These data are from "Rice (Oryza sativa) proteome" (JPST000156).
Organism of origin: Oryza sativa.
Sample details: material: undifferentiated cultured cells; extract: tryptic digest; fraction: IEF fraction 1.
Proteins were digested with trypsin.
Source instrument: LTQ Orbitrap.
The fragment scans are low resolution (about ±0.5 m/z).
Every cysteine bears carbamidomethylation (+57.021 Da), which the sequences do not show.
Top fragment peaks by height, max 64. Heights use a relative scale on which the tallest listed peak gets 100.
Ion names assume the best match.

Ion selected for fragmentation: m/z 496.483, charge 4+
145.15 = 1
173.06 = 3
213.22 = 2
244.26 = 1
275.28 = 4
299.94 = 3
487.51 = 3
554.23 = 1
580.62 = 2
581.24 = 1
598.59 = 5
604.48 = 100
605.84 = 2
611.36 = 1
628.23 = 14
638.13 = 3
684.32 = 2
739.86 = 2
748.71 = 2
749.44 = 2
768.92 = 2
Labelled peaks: y2+ +KK at 275.28 | y4+ +PD at 487.51 | y11++ at 638.13 | y16+++ at 604.48 | y17+++ +A at 628.23 | b2+ +TA at 173.06 | b13++ at 684.32
Proposed peptide: TAANDHVEDATLEEPDKK
Match confidence: fairly confident, 90%
Other contenders: n/a
Mods: none | Elemental formula: C82H131N23O34 | Calculated mass: 1981.9229 Da | Share of listed intensity explained: 82% | Bond coverage: 6 of 17 | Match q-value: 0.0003 | Neutral mass: 1981.903 Da | Order not shown by the fragments: A3-V7, E8-E13, P15-D16